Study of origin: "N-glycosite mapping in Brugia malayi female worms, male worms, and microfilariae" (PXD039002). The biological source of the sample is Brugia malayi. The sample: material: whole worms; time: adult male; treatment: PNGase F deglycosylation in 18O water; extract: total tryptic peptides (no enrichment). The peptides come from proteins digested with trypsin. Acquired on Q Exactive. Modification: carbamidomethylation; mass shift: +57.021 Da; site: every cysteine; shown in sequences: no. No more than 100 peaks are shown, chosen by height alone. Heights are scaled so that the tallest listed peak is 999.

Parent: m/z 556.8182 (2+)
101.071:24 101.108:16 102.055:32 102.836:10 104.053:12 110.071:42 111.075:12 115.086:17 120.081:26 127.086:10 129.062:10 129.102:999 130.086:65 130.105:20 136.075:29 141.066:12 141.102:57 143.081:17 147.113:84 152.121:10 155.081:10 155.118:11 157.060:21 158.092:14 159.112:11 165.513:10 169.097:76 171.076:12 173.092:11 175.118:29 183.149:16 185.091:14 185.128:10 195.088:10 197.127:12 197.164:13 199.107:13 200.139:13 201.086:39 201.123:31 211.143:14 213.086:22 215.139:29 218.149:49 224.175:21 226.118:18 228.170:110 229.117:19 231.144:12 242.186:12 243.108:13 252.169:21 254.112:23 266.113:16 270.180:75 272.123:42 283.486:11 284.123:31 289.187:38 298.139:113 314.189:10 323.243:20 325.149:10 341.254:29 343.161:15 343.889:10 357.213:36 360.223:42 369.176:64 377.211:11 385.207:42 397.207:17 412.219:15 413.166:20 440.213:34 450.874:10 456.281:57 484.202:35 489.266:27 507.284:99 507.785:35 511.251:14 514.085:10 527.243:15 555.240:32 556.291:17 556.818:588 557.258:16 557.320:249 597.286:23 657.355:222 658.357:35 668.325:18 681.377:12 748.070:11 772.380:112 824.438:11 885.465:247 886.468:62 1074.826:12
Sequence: VKLDPAEAAAK [0.99]
Mods: none
Elemental formula: C49H85N13O16
Monoisotopic mass: 1111.6237 Da
Precursor error: -1.7 ppm
Intensity explained: 76%
Backbone bonds with an ion: 9 of 10
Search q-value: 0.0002
Stretches of unproven order: P5-A6
What each peak is: 147.113 -> y1, 218.149 -> y2, 289.187 -> y3, 360.223 -> y4, 489.266 -> y5, 657.355 -> y7, 772.380 -> y8, 885.465 -> y9, 507.284 -> y10++, 228.170 -> b2, 341.254 -> b3, 456.281 -> b4, 377.211 -> b7++, 129.102 -> y1-H2O, 130.086 -> y1-NH3, 200.139 -> y2-H2O, 201.123 -> y2-NH3, 211.143 -> b2-NH3, 323.243 -> b3-H2O, 556.818 -> parent++, 254.112 -> internal AEA-H2O, 272.123 -> internal AEA, 284.123 -> internal DPA, 298.139 -> internal PAE, 343.161 -> internal AEAA, 357.213 -> internal KLD, 369.176 -> internal PAEA, 397.207 -> internal LDPA, 413.166 -> internal DPAE, 440.213 -> internal PAEAA, 511.251 -> internal PAEAAA, 101.108 -> immonium K, 102.055 -> immonium E, 130.105 -> y1-H2O 13C, 507.785 -> y10++ 13C, 557.320 -> parent++ 13C, 658.357 -> y7 13C, 886.468 -> y9 13C